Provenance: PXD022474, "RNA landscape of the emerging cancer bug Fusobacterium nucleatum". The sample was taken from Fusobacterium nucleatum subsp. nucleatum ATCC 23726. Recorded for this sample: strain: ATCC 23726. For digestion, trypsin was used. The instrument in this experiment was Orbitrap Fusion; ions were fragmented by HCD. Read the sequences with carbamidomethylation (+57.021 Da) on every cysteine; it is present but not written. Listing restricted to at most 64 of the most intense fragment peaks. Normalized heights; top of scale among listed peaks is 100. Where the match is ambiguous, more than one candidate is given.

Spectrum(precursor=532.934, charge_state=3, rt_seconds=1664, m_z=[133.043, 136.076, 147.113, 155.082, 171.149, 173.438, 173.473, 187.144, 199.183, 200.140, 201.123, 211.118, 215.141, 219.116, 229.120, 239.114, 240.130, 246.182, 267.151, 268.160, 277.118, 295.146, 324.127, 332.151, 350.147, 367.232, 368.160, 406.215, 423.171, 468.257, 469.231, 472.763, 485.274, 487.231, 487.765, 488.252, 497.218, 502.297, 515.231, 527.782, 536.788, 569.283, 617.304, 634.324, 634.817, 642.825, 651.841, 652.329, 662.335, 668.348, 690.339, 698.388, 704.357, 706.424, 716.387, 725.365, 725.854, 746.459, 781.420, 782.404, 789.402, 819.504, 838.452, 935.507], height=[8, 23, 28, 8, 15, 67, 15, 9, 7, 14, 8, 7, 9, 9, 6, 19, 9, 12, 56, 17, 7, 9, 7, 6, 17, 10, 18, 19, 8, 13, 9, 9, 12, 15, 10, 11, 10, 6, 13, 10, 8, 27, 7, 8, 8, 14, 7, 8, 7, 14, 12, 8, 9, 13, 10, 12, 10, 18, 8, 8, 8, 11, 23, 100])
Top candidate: FFETHPGLVYCVK (secure, 99%)
Mods: only the fixed ones
Monoisotopic mass: 1595.7806 Da
Share of listed intensity explained: 53%
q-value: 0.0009
Protein: Metallo-beta-lactamase domain protein (HMPREF0397_1738, D5REV3)
Protein's organism: Fusobacterium nucleatum
Identified fragments: 133.043 is imm. C(cam) | 136.076 is imm. Y | 147.113 is y1 | 155.082 is PG internal | 211.118 is TH-CO internal | 239.114 is TH internal | 246.182 is y2 | 267.151 is a2 | 277.118 is FE internal | 295.146 is b2 | 350.147 is ETH-H2O internal | 368.160 is ETH internal | 406.215 is y3 | 423.171 is VYC internal | 468.257 is y8++ | 515.231 is FETH internal | 536.788 is y9++ | 569.283 is y4 | 642.825 is y11-H2O++ | 651.841 is y11++ | 668.348 is y5 | 725.365 is y12++ | 725.854 is b12++ | 781.420 is y6 | 838.452 is y7 | 935.507 is y8